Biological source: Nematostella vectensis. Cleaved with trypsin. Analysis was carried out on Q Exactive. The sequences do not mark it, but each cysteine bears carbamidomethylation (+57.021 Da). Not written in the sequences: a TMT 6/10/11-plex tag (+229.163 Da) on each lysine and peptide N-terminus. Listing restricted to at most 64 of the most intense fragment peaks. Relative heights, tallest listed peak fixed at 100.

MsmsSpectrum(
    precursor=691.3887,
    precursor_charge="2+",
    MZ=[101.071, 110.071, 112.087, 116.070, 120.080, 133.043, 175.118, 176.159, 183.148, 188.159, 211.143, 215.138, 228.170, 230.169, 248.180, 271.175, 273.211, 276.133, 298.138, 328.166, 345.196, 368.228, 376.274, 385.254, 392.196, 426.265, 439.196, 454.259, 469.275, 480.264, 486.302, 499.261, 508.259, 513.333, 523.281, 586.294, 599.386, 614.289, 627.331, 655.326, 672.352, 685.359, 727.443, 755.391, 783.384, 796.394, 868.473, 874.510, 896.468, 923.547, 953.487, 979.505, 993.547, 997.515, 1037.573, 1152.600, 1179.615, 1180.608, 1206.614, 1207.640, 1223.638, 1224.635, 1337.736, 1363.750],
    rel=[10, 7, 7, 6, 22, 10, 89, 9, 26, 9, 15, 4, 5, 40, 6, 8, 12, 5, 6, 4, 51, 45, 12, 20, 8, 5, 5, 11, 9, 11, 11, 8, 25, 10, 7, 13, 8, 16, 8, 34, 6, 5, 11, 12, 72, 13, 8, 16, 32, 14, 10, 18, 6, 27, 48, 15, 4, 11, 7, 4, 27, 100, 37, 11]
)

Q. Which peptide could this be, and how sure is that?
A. {"DYFQITPIR": "very high"}

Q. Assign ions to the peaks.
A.
175.118  y1
783.384  b4
345.196  b1
1037.573  y8
368.228  y3-17
230.169  tag ion
655.326  b3
896.468  b5
997.515  b6
183.148  internal-PI-28
508.259  b2
120.080  F immonium
385.254  y3
979.505  b6-18
874.510  y7
211.143  internal-PI
755.391  a4
480.264  a2
727.443  y6
486.302  y4
101.071  Q immonium
469.275  y4-17
868.473  a5
599.386  y5
627.331  a3
271.175  y2-17
112.087  R-17 immonium
439.196  internal-YFQ
276.133  internal-FQ
1207.640  b8
215.138  internal-IT

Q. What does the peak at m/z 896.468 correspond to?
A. m/z 896.468: b5, the first 5 residues (DYFQI), charge 1+.

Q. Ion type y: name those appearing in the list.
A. y1, y3, y4, y5, y6, y7 and y8.